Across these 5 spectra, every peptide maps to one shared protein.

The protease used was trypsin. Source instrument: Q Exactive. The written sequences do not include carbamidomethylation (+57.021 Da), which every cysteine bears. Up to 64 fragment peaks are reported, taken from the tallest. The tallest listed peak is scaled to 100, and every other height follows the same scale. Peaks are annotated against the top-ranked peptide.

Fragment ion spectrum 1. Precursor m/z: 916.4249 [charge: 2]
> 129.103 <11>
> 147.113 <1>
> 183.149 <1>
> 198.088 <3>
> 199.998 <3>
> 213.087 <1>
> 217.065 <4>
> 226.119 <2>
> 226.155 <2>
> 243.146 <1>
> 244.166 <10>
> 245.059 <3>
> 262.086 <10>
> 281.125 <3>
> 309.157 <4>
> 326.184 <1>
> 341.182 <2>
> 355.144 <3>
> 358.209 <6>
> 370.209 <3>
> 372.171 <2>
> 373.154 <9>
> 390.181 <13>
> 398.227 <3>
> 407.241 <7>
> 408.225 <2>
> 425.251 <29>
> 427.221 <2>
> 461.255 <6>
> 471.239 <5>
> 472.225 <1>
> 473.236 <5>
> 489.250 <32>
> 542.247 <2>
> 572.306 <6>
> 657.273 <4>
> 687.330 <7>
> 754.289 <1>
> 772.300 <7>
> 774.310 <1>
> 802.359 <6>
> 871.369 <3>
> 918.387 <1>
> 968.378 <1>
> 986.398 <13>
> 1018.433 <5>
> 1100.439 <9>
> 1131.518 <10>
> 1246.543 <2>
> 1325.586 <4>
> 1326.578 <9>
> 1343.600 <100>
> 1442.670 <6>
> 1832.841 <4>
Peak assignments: 147.11 (y1 +K), 244.17 (y2 +P), 358.21 (y3 +N), 473.24 (y4 +D), 572.31 (y5 +V), 687.33 (y6 +D), 802.36 (y7 +D), 1018.43 (y9 +TD), 1131.52 (y10 +L), 1246.54 (y11 +D), 1343.60 (y12 +P), 1442.67 (y13 +V), 262.09 (b2 +M(ox)N), 390.18 (b3 +K), 489.25 (b4 +V), 129.10 (y1-18), 226.16 (y2-18), 341.18 (y3-17), 1325.59 (y12-18), 1326.58 (y12-17), 198.09 (b2-64), 245.06 (b2-17), 326.18 (b3-64), 372.17 (b3-18), 373.15 (b3-17), 425.25 (b4-64), 471.24 (b4-18), 472.23 (b4-17), 461.26 (a4), 213.09 (PD internal), 243.15 (NK internal), 427.22 (PDLT internal), 542.25 (PDLTD internal), 657.27 (PDLTDD internal)
Best candidate: M(ox)NKVPDLTDDDVDNPK (99%)

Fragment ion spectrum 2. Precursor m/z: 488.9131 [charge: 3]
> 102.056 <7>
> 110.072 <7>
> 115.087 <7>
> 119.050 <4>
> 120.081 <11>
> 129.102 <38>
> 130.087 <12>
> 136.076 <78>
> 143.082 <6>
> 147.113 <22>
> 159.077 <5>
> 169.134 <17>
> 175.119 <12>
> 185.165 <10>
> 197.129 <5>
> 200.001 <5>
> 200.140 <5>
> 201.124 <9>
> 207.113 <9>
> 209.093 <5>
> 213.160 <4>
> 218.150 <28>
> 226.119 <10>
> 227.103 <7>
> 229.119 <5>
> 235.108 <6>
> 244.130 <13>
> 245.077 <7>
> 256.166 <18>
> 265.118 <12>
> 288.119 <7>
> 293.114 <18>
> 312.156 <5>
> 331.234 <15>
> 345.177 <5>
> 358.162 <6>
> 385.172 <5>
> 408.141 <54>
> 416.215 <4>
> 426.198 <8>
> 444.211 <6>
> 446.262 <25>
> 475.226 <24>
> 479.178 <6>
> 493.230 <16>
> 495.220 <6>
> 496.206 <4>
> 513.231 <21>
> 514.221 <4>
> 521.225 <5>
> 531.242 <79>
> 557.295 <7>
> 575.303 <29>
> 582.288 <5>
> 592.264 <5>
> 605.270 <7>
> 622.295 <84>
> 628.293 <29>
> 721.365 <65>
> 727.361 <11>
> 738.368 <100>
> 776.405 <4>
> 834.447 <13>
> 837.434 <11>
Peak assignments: 147.11 (y1 +K), 218.15 (y2 +A), 331.23 (y3 +I), 446.26 (y4 +D), 575.30 (y5 +E), 738.37 (y6 +Y), 837.43 (y7 +V), 244.13 (b2 +DK), 345.18 (b3 +T), 531.24 (b5 +GE), 628.29 (b6 +P), 727.36 (b7 +V), 129.10 (y1-18), 130.09 (y1-17), 200.14 (y2-18), 201.12 (y2-17), 557.30 (y5-18), 226.12 (b2-18), 227.10 (b2-17), 385.17 (b4-17), 513.23 (b5-18), 159.08 (TG internal), 169.13 (PV-28 internal), 197.13 (PV internal), 229.12 (DI internal), 245.08 (ED internal), 265.12 (YE-28 internal), 288.12 (TGE internal), 293.11 (YE internal), 358.16 (EDI internal), 408.14 (YED internal), 416.22 (KTGE internal), 521.23 (YEDI internal), 102.06 (imm(E)), 136.08 (imm(Y))
Best candidate: DKTGEPVYEDIAK (99%)

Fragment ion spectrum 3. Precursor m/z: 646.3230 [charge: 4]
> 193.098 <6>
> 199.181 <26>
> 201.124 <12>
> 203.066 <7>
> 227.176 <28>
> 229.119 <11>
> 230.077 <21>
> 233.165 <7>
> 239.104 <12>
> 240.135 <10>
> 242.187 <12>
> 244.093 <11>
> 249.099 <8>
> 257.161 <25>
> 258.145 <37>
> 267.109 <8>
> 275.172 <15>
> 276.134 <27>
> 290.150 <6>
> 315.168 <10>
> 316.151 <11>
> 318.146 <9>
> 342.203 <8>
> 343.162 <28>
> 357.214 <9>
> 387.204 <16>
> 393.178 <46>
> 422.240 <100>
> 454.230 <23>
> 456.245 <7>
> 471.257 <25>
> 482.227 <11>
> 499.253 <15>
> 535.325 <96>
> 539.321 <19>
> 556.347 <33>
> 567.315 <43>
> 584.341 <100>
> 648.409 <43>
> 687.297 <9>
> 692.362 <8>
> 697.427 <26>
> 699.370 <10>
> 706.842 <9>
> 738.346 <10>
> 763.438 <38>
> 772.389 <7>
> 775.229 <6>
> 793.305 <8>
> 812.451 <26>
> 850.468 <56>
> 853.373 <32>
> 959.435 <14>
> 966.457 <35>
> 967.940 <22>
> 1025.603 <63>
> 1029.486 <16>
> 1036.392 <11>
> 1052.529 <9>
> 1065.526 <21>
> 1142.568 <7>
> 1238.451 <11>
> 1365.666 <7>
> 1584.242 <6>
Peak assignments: 275.17 (y2 +QK), 422.24 (y3 +F), 535.33 (y4 +I), 648.41 (y5 +I), 763.44 (y6 +D), 850.47 (y7 +S), 1052.53 (y9 +SD), 242.19 (b2 +LK), 357.21 (b3 +D), 471.26 (b4 +N), 584.34 (b5 +L), 697.43 (b6 +I), 812.45 (b7 +D), 692.36 (b12^2+), 967.94 (b17^2+), 257.16 (y2-18), 258.15 (y2-17), 454.23 (b4-17), 567.32 (b5-17), 556.35 (a5), 199.18 (LI-28 internal), 201.12 (ID-28 internal), 203.07 (SD internal), 227.18 (LI internal), 229.12 (ID internal), 230.08 (DN internal), 244.09 (DQ internal), 276.13 (FQ internal), 315.17 (GKE internal), 316.15 (SDI internal), 342.20 (LID internal), 343.16 (DNL internal), 456.25 (DNLI internal)
Best candidate: LKDNLIDQGKEEM(ox)SDSDIIFQK (99%)

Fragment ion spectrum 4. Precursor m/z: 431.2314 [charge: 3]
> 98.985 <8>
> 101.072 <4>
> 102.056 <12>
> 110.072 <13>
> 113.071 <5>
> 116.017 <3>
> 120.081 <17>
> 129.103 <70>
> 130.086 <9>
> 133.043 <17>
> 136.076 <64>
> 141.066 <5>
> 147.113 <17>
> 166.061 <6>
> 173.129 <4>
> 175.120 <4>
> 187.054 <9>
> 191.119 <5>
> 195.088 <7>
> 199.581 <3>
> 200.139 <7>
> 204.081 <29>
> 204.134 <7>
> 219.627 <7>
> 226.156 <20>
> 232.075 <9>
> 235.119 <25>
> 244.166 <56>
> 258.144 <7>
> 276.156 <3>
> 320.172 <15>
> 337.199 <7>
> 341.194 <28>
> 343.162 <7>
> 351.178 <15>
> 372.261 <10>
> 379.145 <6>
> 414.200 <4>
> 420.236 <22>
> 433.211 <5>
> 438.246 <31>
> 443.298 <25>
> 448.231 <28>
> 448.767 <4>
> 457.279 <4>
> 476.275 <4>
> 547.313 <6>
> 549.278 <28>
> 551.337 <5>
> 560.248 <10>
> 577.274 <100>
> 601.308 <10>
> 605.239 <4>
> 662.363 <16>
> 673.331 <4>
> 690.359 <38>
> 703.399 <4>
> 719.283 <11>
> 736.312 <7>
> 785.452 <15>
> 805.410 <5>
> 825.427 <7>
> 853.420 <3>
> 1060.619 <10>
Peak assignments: 147.11 (y1 +K), 244.17 (y2 +P), 372.26 (y3 +K), 443.30 (y4 +A), 785.45 (y7 +DNL), 457.28 (y8^2+ +K), 1060.62 (y9 +F), 232.08 (b2 +CA), 379.15 (b3 +F), 736.31 (b6 +KDN), 129.10 (y1-18), 130.09 (y1-17), 226.16 (y2-18), 448.77 (y8-17^2+), 605.24 (b5-17), 719.28 (b6-17), 133.04 (a1), 204.08 (a2), 343.16 (DNL internal), 414.20 (DNLA internal), 120.08 (imm(F))
Best candidate: CAFKDNLAKPK (99%)
Further peaks fit a co-eluting peptide: RYQELYPHGK (3+), giving 204.13 (y2), 320.17 (b2), 341.19 (y3), 438.25 (y4), 448.23 (b3), 577.27 (b4), 601.31 (y5), 690.36 (b5), 853.42 (b6)

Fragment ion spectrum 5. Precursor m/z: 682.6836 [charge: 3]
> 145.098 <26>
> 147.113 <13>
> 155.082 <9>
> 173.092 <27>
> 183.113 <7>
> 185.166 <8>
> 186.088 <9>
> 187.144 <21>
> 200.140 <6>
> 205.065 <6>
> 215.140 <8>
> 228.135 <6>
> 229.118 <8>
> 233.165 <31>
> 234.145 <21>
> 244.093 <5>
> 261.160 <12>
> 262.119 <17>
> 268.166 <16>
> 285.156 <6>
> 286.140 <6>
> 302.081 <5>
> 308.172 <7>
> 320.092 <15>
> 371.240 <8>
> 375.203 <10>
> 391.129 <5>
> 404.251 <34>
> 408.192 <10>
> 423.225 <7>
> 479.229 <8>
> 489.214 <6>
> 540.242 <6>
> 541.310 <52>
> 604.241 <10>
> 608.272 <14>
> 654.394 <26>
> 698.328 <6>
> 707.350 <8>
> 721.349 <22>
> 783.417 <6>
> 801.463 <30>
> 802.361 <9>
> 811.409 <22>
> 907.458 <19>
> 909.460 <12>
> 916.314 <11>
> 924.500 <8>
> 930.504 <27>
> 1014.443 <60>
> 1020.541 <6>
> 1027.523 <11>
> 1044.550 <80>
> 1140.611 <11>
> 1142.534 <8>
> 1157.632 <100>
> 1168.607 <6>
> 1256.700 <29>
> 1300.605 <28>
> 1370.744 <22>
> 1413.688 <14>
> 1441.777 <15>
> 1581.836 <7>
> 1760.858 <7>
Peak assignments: 147.11 (y1 +K), 234.15 (y2 +S), 404.25 (y4 +GI), 541.31 (y5 +H), 654.39 (y6 +L), 801.46 (y7 +F), 930.50 (y8 +E), 1044.55 (y9 +N), 1157.63 (y10 +L), 1256.70 (y11 +V), 1370.74 (y12 +N), 1441.78 (y13 +A), 1760.86 (y16 +DGM(ox)), 173.09 (b2 +AT), 1027.52 (y9-17), 1140.61 (y10-17), 1581.84 (y15-64), 155.08 (b2-18), 268.17 (b3-18), 145.10 (a2), 186.09 (AN internal), 187.14 (TL-28 internal), 200.14 (LN-28 internal), 205.07 (GM(ox) internal), 215.14 (TL internal), 228.14 (LN internal), 229.12 (LD internal), 244.09 (NE internal), 285.16 (ANV internal), 286.14 (LDG internal), 308.17 (LHG internal), 320.09 (DGM(ox) internal), 391.13 (DGM(ox)A internal)
Best candidate: ATLDGM(ox)ANVLNEFLHGISK (99%)
Further peaks fit a co-eluting peptide: LFFNLLGTKPDYTDFEK (3+), giving 261.16 (b2), 423.23 (y3), 802.36 (y6), 1014.44 (y8), 1142.53 (y9), 1300.61 (y11), 1413.69 (y12)

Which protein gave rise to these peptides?
Cytoplasmic filament protein A (cfpA, Q9RR47, Treponema phagedenis).

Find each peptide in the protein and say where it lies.
CAFKDNLAKPK (191-201), LKDNLIDQGKEEMSDSDIIFQK (251-272), MNKVPDLTDDDVDNPK (273-288), DKTGEPVYEDIAK (456-468), ATLDGMANVLNEFLHGISK (564-582).

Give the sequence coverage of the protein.
Coverage: 81 of 679 residues, 12%.